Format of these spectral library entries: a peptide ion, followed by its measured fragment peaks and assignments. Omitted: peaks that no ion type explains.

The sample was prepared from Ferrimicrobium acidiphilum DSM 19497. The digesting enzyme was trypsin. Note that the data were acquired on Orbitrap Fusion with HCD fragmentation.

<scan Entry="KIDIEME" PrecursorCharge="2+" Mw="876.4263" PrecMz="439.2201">
<mz>102.055 104.053 130.049 148.060 279.101 442.307 470.302 571.345 599.342 730.391</mz>
<RelativeIntensity>271 435 233 999 341 189 195 238 679 221</RelativeIntensity>
<assignment>"imm. E" "imm. M" "y1-H2O" "y1" "y2" "a4" "b4" "a5" "b5" "b6"</assignment>
</scan>
Conf.: high

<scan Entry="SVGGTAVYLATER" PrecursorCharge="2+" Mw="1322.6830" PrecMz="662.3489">
<mz>159.113 175.119 187.108 198.087 216.098 244.130 287.136 304.162 384.189 405.210 455.226 473.237 476.248 503.273 554.295 560.295 589.332 653.345 735.371 752.395 851.463 922.500 1023.547 1080.568 1119.579 1137.590</mz>
<RelativeIntensity>533 41 170 21 28 37 49 19 43 65 87 27 165 29 43 37 176 37 19 677 456 397 137 137 156 999</RelativeIntensity>
<assignment>"a2" "y1" "b2" "int GGT-H2O" "int GGT" "b3" "y2-NH3" "y2" "b5-H2O" "y3" "b6-H2O" "b6" "y4" "y9-H2O(2+)" "b7-H2O" "y11-H2O(2+)" "y5" "prec-H2O(2+)" "b8" "y6" "y7" "y8" "y9" "y10" "y11-H2O" "y11"</assignment>
</scan>
Conf.: very high